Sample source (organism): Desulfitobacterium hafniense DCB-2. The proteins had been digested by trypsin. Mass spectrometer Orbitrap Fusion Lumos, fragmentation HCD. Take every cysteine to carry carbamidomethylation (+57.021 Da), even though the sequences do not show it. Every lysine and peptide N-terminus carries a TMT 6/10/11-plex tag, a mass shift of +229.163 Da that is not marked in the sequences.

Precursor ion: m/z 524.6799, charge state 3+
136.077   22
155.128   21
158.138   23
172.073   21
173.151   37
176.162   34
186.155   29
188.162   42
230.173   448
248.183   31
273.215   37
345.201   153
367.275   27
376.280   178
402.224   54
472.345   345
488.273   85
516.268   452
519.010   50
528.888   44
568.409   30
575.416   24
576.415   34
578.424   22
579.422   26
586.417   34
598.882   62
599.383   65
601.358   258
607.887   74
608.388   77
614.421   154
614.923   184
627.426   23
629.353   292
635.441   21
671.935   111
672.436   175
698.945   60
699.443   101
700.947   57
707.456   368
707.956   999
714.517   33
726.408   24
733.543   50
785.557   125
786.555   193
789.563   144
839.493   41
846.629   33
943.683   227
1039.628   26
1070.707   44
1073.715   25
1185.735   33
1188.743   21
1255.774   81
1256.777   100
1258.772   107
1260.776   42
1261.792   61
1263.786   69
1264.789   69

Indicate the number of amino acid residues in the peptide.
The peptide is 8 residues long.

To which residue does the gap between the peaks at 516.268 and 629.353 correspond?
The gap amounts to 113.085; the matching residue is leucine or isoleucine (L/I) at residue mass 113.084.

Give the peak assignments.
[(516.268, "b3"), (230.173, "cleaved tag"), (472.345, "y4^2+"), (629.353, "b4"), (601.358, "a4"), (943.683, "y4"), (614.923, "y7^2+ isotope"), (376.280, "y1"), (614.421, "y7^2+"), (345.201, "b1"), (488.273, "a3"), (599.383, "b7^2+ isotope"), (598.882, "b7^2+"), (402.224, "b2"), (519.010, "prec-NH3^3+"), (733.543, "y2"), (528.888, "y5^2+"), (839.493, "b6"), (846.629, "y3"), (568.409, "internal PLK"), (367.275, "y2^2+"), (726.408, "b5")]

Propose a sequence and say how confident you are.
{"DGNIPLKK": "99%"}

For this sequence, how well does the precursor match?
The deviation from the calculated m/z of 524.6744 is +10.4 ppm.